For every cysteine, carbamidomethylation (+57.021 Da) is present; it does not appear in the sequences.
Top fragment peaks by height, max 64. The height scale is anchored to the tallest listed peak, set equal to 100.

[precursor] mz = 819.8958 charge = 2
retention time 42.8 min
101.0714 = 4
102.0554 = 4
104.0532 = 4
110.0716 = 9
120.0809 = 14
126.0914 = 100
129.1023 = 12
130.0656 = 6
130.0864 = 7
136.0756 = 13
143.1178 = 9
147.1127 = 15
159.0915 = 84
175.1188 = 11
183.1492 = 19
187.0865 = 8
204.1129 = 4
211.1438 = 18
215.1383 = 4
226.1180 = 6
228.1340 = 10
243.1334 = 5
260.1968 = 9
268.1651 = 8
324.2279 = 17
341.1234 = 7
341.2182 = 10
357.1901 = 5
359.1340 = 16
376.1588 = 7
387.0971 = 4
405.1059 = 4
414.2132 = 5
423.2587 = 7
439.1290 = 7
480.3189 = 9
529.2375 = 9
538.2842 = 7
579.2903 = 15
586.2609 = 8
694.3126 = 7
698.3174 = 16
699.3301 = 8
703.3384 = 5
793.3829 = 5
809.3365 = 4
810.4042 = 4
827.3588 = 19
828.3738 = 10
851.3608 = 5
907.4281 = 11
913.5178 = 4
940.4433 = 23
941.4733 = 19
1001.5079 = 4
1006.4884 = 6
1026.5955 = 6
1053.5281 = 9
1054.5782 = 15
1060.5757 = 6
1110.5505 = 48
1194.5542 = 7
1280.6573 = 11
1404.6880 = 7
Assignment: DGWK[Acetyl]GLLECDYLK
ID confidence: 99%
Other possibilities: none close
Modified residues: acetylation on K4 | Explained intensity: 65% | Cleavages seen: 10 of 12 | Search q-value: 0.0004 | From protein: ATP-dependent 6-phosphofructokinase 3 (pfkA3, Q9FC99) | Measured neutral mass: 1637.777 Da | Order not shown by the fragments: D1-W3
Matched peaks:
101.0714 = 4 = n/a
102.0554 = 4 = Imm-E
104.0532 = 4 = n/a
110.0716 = 9 = n/a
120.0809 = 14 = n/a
126.0914 = 100 = Imm-K(ac)-NH3
129.1023 = 12 = y1-H2O
130.0656 = 6 = n/a
130.0864 = 7 = y1-NH3
136.0756 = 13 = Imm-Y
143.1178 = 9 = Imm-K(ac)
147.1127 = 15 = y1
159.0915 = 84 = Imm-W
175.1188 = 11 = n/a
183.1492 = 19 = n/a
187.0865 = 8 = n/a
204.1129 = 4 = n/a
211.1438 = 18 = n/a
215.1383 = 4 = internal LE-CO
226.1180 = 6 = n/a
228.1340 = 10 = internal K[Acetyl]G
243.1334 = 5 = internal LE
260.1968 = 9 = y2
268.1651 = 8 = n/a
324.2279 = 17 = n/a
341.1234 = 7 = b3-H2O
341.2182 = 10 = internal K[Acetyl]GL
357.1901 = 5 = internal WK[Acetyl]
359.1340 = 16 = b3
376.1588 = 7 = n/a
387.0971 = 4 = internal ECD-H2O
405.1059 = 4 = internal ECD
414.2132 = 5 = internal GWK[Acetyl]
423.2587 = 7 = y3
439.1290 = 7 = internal CDY
480.3189 = 9 = n/a
529.2375 = 9 = b4
538.2842 = 7 = y4
579.2903 = 15 = n/a
586.2609 = 8 = b5
694.3126 = 7 = n/a
698.3174 = 16 = y5
699.3301 = 8 = n/a
703.3384 = 5 = n/a
793.3829 = 5 = n/a
809.3365 = 4 = n/a
810.4042 = 4 = n/a
827.3588 = 19 = y6
828.3738 = 10 = n/a
851.3608 = 5 = n/a
907.4281 = 11 = n/a
913.5178 = 4 = n/a
940.4433 = 23 = y7
941.4733 = 19 = b8
1001.5079 = 4 = n/a
1006.4884 = 6 = n/a
1026.5955 = 6 = n/a
1053.5281 = 9 = y8
1054.5782 = 15 = n/a
1060.5757 = 6 = n/a
1110.5505 = 48 = y9
1194.5542 = 7 = n/a
1280.6573 = 11 = y10
1404.6880 = 7 = n/a

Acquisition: Sample: Streptomyces coelicolor. Experimental condition: strain: M145; material: mycelium cells; medium: TSB with 50 mM glucose; time: log phase, 2 days. Protease for the digest: trypsin. Fragment spectra were generated by HCD and measured on Q Exactive HF-X.